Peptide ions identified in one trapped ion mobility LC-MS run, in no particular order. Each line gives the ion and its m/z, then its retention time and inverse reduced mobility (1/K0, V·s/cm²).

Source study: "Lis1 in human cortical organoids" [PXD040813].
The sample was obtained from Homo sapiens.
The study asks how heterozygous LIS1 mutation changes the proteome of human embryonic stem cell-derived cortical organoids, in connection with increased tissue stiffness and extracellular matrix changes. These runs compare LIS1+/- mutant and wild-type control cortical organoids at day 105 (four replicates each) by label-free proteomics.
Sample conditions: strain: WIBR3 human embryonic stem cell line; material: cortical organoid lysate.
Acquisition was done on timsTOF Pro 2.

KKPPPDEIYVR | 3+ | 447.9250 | 13.9 min | 0.733
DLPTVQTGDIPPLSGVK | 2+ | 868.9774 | 63.3 min | 1.070
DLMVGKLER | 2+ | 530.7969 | 30.9 min | 0.868
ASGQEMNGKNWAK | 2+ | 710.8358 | 9.3 min | 0.972
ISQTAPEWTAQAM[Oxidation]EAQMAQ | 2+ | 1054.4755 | 51.6 min | 1.135
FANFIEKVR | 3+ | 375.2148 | 36.3 min | 0.706
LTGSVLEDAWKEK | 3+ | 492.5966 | 44.4 min | 0.806
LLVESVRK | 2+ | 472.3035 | 15.7 min | 0.816
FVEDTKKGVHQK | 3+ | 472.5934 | 3.7 min | 0.752
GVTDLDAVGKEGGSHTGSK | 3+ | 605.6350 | 18.1 min | 0.871
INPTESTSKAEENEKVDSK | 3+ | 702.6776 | 12.5 min | 0.905
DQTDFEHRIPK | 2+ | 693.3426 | 22.0 min | 0.916
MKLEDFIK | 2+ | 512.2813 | 47.2 min | 0.825
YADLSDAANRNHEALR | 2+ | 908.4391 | 22.1 min | 1.085
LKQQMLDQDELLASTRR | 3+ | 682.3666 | 40.0 min | 0.921
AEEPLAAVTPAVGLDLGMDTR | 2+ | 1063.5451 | 75.8 min | 1.203
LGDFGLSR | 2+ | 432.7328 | 35.9 min | 0.763
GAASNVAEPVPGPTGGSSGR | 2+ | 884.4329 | 25.1 min | 1.007
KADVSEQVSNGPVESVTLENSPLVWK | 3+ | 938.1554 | 63.0 min | 0.966
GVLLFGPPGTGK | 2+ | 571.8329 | 54.0 min | 0.870
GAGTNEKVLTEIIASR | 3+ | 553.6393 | 47.8 min | 0.809
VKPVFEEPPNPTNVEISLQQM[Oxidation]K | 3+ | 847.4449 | 57.1 min | 0.956
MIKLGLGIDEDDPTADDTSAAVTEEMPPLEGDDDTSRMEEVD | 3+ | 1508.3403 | 78.2 min | 1.179
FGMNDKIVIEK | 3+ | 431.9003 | 37.4 min | 0.755
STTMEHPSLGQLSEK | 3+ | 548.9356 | 30.0 min | 0.770
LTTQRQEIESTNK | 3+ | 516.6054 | 8.7 min | 0.740